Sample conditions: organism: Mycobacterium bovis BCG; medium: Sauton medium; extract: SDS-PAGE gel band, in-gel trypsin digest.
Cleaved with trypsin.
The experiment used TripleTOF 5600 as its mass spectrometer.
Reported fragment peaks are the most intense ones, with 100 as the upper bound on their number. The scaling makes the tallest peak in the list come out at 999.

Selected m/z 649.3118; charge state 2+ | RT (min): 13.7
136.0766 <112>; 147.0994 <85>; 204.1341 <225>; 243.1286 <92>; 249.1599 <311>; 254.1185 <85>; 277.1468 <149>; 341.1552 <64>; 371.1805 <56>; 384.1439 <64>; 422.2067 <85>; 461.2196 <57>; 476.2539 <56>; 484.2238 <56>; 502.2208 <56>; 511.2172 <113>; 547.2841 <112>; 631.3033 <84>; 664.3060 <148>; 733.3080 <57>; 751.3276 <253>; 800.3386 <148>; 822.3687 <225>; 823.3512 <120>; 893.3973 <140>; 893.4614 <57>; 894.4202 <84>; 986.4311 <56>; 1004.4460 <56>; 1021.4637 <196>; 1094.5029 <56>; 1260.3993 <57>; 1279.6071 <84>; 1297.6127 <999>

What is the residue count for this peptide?
It contains 12 residues.

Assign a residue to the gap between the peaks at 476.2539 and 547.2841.
The distance between the peaks is 71.0302, which fits the residue mass of alanine (A), 71.0371.

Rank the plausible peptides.
YLQAASNGAW[Dioxidation]GK (prob. 90%)

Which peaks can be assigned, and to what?
136.08 → Y immonium
204.13 → y2
249.16 → a2
422.21 → y3
476.25 → b4
547.28 → b5
664.31 → y6
751.33 → y7
822.37 → y8
893.40 → y9
1004.45 → y10-NH3
1021.46 → y10
1094.50 → b10
1297.61 → precursor

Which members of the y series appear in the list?
y2, y3, y6, y7, y8, y9 and y10.

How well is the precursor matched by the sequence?
theoretical_mz=649.3122; error=-0.6 ppm.